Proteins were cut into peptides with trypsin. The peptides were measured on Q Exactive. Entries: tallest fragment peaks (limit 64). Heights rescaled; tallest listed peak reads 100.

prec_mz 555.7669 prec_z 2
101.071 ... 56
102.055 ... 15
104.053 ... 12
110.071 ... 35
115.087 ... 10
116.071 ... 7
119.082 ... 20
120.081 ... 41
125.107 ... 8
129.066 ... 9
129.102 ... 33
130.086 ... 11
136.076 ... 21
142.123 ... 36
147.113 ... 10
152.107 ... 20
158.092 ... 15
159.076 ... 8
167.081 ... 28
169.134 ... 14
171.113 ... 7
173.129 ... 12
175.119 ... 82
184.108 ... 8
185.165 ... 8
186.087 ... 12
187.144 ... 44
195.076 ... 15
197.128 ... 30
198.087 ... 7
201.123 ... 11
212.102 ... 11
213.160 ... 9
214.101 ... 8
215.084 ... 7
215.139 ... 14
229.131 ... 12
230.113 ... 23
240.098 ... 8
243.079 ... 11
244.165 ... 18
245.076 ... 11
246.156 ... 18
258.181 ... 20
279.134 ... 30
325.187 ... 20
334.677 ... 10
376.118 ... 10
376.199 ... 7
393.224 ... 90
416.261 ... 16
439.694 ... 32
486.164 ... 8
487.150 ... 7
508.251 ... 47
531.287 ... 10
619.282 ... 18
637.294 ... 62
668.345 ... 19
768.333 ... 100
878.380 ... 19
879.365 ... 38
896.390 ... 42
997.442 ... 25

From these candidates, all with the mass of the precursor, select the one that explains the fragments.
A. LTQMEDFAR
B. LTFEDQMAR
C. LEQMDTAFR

Option A.

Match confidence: 99%
Ions assigned: 175.119: y1, 246.156: y2, 393.224: y3, 508.251: y4, 637.294: y5, 768.333: y6, 896.390: y7, 997.442: y8, 215.139: b2, 158.092: y1-17, 229.131: y2-17, 376.199: y3-17, 619.282: y5-18, 878.380: y7-18, 879.365: y7-17, 439.694: y7-18^2, 197.128: b2-18, 325.187: b3-18, 187.144: a2, 212.102: TQ-18 internal, 230.113: TQ internal, 245.076: ED internal, 376.118: MED internal, 101.071: Imm-Q, 102.055: Imm-E, 104.053: Imm-M, 120.081: Imm-F